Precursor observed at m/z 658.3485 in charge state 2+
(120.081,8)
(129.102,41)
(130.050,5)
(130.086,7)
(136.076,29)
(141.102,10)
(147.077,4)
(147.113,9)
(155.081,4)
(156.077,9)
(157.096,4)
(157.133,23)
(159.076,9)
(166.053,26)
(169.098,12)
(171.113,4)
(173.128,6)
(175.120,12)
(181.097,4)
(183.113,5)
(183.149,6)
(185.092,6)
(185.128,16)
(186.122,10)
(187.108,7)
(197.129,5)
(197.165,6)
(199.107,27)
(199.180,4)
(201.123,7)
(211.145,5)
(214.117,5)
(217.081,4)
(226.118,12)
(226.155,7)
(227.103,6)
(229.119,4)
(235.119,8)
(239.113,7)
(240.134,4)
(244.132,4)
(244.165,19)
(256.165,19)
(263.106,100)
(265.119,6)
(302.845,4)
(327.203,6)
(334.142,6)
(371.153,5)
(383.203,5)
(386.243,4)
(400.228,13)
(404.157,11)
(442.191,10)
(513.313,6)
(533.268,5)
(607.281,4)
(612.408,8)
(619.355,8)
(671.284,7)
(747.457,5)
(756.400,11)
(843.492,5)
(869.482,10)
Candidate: KVIISAPSADAPM[+15.9949] (confidence 60%)
Precursor neutral mass: 1314.682 Da
Peaks accounted for:
| m/z | ion |
|---|---|
| 263.106 | y2 |
| 199.107 | y2-CH4SO |
| 166.053 | y1 |
| 442.191 | internal PSADA |
| 612.408 | b6 |
| 334.142 | y3 |
| 211.145 | b2-NH3 |
| 371.153 | internal PSAD |

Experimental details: The digestion used trypsin. Spectra were acquired on Q Exactive HF.